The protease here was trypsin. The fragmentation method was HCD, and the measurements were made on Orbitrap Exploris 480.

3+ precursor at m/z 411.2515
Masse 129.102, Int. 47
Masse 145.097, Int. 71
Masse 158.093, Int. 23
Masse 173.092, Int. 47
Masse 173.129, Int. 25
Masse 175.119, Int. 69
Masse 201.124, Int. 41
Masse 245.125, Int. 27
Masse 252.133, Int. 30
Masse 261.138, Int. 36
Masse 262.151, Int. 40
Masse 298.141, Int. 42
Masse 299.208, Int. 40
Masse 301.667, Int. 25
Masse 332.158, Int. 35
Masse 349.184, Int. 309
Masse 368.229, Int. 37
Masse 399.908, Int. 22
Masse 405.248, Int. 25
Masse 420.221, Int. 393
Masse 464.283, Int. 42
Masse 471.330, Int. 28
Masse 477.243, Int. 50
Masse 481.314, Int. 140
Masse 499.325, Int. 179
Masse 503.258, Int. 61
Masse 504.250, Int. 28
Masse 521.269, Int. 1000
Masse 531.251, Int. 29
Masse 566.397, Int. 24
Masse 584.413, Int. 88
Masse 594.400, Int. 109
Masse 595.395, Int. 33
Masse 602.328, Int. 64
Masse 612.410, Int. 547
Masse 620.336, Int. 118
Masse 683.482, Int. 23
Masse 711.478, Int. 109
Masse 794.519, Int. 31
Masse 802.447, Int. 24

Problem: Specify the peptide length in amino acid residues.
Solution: 12 residues.

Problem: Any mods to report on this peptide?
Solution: No modification to report.

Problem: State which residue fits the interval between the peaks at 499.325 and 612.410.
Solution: gap=113.085; residue=leucine or isoleucine (L/I); residue mass=113.084

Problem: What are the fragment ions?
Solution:
* 145.10 = int. TA-CO
* 158.09 = y1-NH3
* 173.09 = int. TA
* 173.13 = int. LS-CO
* 175.12 = y1
* 201.12 = int. LS
* 245.13 = y2-NH3
* 252.13 = y5-H2O++
* 261.14 = y5++
* 262.15 = y2
* 299.21 = b3
* 301.67 = y6-H2O++
* 332.16 = y3-NH3
* 349.18 = y3
* 405.25 = precursor-H2O+++
* 420.22 = y4
* 471.33 = a5
* 481.31 = b5-H2O
* 499.33 = b5
* 503.26 = y5-H2O
* 521.27 = y5
* 584.41 = a6
* 594.40 = b6-H2O
* 602.33 = y6-H2O
* 612.41 = b6
* 620.34 = y6
* 683.48 = a7
* 711.48 = b7
* 794.52 = b8-H2O
* 802.45 = y8-H2O

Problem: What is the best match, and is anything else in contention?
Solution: KGLLSLVTASSR [0.99]

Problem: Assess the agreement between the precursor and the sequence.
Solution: The calculated value is m/z 411.2505, and the resulting error is +2.5 ppm.

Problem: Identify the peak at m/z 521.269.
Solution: m/z 521.269, ion y5, the last 5 residues (TASSR), charge 1+.

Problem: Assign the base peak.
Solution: m/z 521.269 is y5: the last 5 residues (TASSR), charge 1+.

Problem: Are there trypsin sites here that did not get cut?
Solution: Cleavage was missed after K1, for a total of 1.